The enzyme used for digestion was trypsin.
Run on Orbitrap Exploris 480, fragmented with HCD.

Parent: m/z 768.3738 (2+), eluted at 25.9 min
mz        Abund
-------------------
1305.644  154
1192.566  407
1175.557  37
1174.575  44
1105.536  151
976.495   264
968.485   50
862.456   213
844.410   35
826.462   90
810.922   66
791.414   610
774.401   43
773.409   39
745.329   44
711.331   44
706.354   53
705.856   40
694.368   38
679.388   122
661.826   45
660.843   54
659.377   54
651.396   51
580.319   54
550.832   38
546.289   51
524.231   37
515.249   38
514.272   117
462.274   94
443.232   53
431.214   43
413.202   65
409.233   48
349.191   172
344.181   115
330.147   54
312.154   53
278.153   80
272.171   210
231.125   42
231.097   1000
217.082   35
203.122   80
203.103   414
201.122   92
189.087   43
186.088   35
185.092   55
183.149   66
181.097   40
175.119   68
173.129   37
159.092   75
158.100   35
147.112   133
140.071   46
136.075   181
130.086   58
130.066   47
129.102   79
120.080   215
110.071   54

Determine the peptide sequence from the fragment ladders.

Precursor m/z 768.3738, charge 2+, neutral mass 1534.733 Da.

Stepping through the y ions from the C-terminus, beginning from water plus a proton (19.018):
y1 147.112: +128.094 = K
y2 278.153: +131.041 = M
y3 349.191: +71.038 = A
y4 462.274: +113.083 = L/I
y6 694.368: +232.094 = possibly M + T
y7 791.414: +97.046 = P
y8 862.456: +71.042 = A
y9 976.495: +114.039 = N
y10 1105.536: +129.041 = E
y11 1192.566: +87.030 = S
y12 1305.644: +113.078 = L/I
From the final y ion to the whole peptide (MH+): 230.10 = possibly E + T, or M + V

Reading from the N-terminal end, the b series starts at a proton (1.007):
b2 231.097: +230.090 = possibly E + T, or M + V
b3 344.181: +113.084 = L/I
b4 431.214: +87.033 = S
b? 745.329: +314.115 = an unresolved gap

Together the steps give (230.090 Da)LSENAP(232.094 Da)LAMK, with each open stretch written as its mass. Leu and Ile weigh the same, so both are written L.

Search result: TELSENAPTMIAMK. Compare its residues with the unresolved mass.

TE weighs 230.090, for the gap of 230.090.
TM weighs 232.088, for the gap of 232.094.
Peptide mass: 1534.737 Da (calculated).

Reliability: secure
Peak labels: 129.102: y1-H2O | 130.086: y1-NH3 | 147.112: y1 | 173.129: internal LS-CO | 186.088: internal NA | 189.087: internal SE-CO | 201.122: internal LS | 203.103: a2 | 217.082: internal SE | 231.097: b2 | 278.153: y2 | 330.147: internal PTM | 344.181: b3 | 349.191: y3 | 413.202: b4-H2O | 431.214: b4 | 443.232: internal PTMI | 462.274: y4 | 514.272: internal PTMIA | 694.368: y6 | 745.329: b7 | 773.409: y7-H2O | 791.414: y7 | 862.456: y8 | 976.495: y9 | 1105.536: y10 | 1192.566: y11 | 1305.644: y12